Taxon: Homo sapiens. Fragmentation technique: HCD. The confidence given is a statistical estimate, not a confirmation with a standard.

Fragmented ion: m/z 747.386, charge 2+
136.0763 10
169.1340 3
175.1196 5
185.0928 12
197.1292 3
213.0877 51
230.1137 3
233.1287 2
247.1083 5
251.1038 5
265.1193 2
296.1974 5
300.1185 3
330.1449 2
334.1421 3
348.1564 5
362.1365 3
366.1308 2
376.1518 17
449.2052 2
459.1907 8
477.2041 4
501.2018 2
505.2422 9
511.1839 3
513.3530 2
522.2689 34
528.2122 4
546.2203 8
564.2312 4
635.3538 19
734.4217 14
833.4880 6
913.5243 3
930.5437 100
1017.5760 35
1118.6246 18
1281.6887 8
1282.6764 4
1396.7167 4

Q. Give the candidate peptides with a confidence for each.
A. PDYTSPVVLPYSR
How sure: high
Not ruled out: none found

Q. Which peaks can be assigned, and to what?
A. y1 at 175.1196; y4 at 522.2689; y5 at 635.3538; y6 at 734.4217; y7 at 833.4880; y8 at 930.5437; y9 at 1017.5760; y10 at 1118.6246; y11 at 1281.6887; y12 at 1396.7167; b2 at 213.0877; b3 at 376.1518; b4 at 477.2041; b5 at 564.2312; y4-NH3 at 505.2422; y8-NH3 at 913.5243; b4-H2O at 459.1907; b5-H2O at 546.2203; a2 at 185.0928; a3 at 348.1564; a4 at 449.2052; int PV-CO at 169.1340; int PV at 197.1292; int YT-H2O at 247.1083; int YS at 251.1038; int YT at 265.1193; int PVV at 296.1974; immonium Y at 136.0763

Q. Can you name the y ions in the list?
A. y1, y4, y5, y6, y7, y8, y9, y10, y11 and y12.

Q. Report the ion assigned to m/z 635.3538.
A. m/z: 635.3538 | Ion: y5 | Description: the last 5 residues (LPYSR), charge 1+

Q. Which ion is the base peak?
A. m/z 930.5437 is due to y8, that is, the last 8 residues (PVVLPYSR), charge 1+.